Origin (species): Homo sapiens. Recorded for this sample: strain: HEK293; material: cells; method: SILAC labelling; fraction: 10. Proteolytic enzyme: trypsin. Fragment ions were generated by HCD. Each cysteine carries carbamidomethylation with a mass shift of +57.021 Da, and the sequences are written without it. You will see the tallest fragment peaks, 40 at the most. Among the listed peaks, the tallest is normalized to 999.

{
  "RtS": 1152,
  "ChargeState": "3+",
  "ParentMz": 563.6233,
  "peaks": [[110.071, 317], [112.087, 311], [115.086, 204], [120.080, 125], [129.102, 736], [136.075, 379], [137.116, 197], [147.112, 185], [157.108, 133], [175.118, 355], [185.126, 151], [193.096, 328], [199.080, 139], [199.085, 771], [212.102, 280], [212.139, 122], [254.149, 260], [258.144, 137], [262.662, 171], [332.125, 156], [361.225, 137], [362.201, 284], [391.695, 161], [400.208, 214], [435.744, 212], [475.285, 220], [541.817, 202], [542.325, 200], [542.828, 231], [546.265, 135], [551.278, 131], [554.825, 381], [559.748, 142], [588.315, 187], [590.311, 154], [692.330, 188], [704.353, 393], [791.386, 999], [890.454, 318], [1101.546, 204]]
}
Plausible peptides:
1. KKPSM[Oxidation]PNVSNDLSQK: firm, 99%
Modifications: oxidation on M5 | Calculated monoisotopic mass: 1687.8563 Da | Precursor error: -4.9 ppm | Protein: CREB-binding protein (CREBBP, Q92793) | Position in protein: 1606-1620 | Neutral mass: 1687.848 Da
Marked peaks: {"y1": 147.112, "y3": 362.201, "y4": 475.285, "y5": 590.311, "y6": 704.353, "y7": 791.386, "y8": 890.454, "y10": 1101.546, "y10²⁺": 551.278, "b2²⁺": 129.102, "b5": 588.315, "b7²⁺": 400.208, "y2-NH3": 258.144, "b4-H2O²⁺": 212.139, "b7-NH3²⁺": 391.695, "internal PN": 212.102, "internal PSM[Oxidation]": 332.125}